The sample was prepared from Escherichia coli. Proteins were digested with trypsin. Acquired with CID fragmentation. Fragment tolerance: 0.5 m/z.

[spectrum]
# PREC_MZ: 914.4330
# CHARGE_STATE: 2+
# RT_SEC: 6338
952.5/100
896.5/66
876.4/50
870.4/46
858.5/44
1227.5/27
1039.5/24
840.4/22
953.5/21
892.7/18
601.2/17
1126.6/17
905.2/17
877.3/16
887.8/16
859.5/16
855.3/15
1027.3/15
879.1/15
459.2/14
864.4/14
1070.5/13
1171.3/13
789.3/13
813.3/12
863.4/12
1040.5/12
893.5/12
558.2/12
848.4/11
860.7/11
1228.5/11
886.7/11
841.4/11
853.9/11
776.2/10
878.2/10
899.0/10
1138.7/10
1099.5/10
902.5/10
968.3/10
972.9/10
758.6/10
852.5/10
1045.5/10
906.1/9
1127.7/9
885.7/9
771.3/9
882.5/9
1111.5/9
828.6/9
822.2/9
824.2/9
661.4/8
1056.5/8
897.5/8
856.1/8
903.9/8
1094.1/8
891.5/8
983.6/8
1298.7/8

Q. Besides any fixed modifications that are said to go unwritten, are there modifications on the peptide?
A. No modification to report.

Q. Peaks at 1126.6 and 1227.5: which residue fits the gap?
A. Here the gap is 100.9, a match for threonine (T) with its residue mass of 101.0.

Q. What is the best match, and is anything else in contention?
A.
1. TLEWATSSPPPFYNFA, probability 99%

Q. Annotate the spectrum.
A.
- y5, 661.4
- y7 +PP, 855.3
- y8 +P, 952.5
- y9 +S, 1039.5
- y10 +S, 1126.6
- y11 +T, 1227.5
- y12 +A, 1298.7
- b5, 601.2
- b7 +TS, 789.3
- b8 +S, 876.4
- b10 +PP, 1070.5
- b7-H2O, 771.3
- b8-H2O, 858.5
- y7 iso1, 856.1
- b8-H2O iso1, 859.5
- b8 iso1, 877.3
- y8 iso1, 953.5
- y9 iso1, 1040.5
- y10 iso1, 1127.7
- y11 iso1, 1228.5

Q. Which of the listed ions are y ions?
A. y5, y7, y8, y9, y10, y11 and y12.

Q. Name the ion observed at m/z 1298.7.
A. The peak at m/z 1298.7 is the ion y12, which here means the last 12 residues (ATSSPPPFYNFA), charge 1+.

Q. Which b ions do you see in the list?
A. b5, b7, b8 and b10.